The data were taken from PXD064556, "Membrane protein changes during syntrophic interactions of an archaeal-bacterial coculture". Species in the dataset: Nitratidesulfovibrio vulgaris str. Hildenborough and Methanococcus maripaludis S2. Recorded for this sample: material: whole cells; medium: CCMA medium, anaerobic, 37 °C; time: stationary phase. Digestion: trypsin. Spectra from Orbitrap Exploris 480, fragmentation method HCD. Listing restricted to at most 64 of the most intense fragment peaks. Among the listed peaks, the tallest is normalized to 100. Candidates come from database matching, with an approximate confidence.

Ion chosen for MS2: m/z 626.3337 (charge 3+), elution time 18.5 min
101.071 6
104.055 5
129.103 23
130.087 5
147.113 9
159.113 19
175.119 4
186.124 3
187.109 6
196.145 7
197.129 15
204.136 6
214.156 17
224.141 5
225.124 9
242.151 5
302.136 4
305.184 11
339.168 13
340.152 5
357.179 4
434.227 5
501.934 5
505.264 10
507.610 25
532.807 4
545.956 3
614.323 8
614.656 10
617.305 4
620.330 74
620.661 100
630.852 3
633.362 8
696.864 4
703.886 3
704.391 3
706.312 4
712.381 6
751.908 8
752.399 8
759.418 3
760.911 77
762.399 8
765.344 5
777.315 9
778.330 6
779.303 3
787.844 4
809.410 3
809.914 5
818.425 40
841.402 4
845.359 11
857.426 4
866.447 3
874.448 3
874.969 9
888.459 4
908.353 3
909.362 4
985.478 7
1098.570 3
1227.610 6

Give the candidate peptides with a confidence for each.
QLDPYRTQLEKAETGK, very high

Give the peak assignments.
101.071 -> a1; 129.103 -> y1-18; 130.087 -> y1-17; 147.113 -> y1; 186.124 -> y2-18; 187.109 -> y2-17; 204.136 -> y2; 214.156 -> a2; 224.141 -> b2-18; 225.124 -> b2-17; 242.151 -> b2; 302.136 -> internal AET; 305.184 -> y3; 339.168 -> b3-18; 340.152 -> b3-17; 357.179 -> b3; 434.227 -> y4; 505.264 -> y5; 507.610 -> y13^3; 545.956 -> y14^3; 620.330 -> precursor-18^3; 620.661 -> precursor-17^3; 630.852 -> y11^2; 633.362 -> y6; 712.381 -> y12^2; 751.908 -> y13-18^2; 752.399 -> y13-17^2; 759.418 -> internal PYRTQL; 760.911 -> y13^2; 762.399 -> y7; 809.914 -> y14-17^2; 818.425 -> y14^2; 857.426 -> b7-17; 866.447 -> y15-17^2; 874.448 -> b7; 874.969 -> y15^2; 985.478 -> b8-17; 1098.570 -> b9-17; 1227.610 -> b10-17